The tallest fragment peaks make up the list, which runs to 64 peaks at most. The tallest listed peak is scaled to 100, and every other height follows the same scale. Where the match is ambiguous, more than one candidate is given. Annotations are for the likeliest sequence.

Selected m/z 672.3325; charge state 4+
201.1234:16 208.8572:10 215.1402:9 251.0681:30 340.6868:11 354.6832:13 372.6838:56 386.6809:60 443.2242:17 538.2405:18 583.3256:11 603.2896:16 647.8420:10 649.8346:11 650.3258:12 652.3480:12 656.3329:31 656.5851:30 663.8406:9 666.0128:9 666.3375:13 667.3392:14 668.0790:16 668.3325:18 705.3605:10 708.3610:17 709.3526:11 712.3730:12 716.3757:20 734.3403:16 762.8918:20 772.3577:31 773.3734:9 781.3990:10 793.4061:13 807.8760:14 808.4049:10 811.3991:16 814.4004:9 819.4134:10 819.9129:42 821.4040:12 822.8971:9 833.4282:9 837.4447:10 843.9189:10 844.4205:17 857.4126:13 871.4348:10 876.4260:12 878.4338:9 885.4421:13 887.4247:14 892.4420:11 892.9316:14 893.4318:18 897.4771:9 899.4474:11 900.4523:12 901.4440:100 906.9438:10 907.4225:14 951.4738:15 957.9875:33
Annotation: 583.33 [y10++], 647.84 [y11++], 712.37 [y12++], 762.89 [y13++], 819.91 [y14++], 901.44 [y15++], 957.99 [y16++], 538.24 [b4], 772.36 [b6], 386.68 [b6++], 885.44 [b7], 443.22 [b7++], 811.40 [y14-NH3++], 892.44 [y15-H2O++], 892.93 [y15-NH3++], 708.36 [b6-CH4SO], 656.33 [prec-CH4SO++++], 668.08 [prec-NH3++++], 656.59 [prec-CH4SO++++ 13C], 668.33 [prec-NH3++++ 13C], 893.43 [y15-NH3++ 13C]
Suggested sequence: M(ox)RFSPHIYNTEEHIDRAVEAVR (90%)
Modified residues: oxidation on M1
Calculated mass: 2685.3082 Da
Error: -2.7 ppm
Share of listed intensity explained: 49%
Bond coverage: 8 of 21
Stretches of unproven order: M1-S4, P5-H6, H13-R22

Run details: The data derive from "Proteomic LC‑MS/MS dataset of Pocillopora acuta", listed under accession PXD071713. Organism: Pocillopora acuta. The sample: material: whole larvae (pool of 10); time: planula larva. Peptides were generated by digestion with trypsin. Acquired on Q Exactive HF with HCD.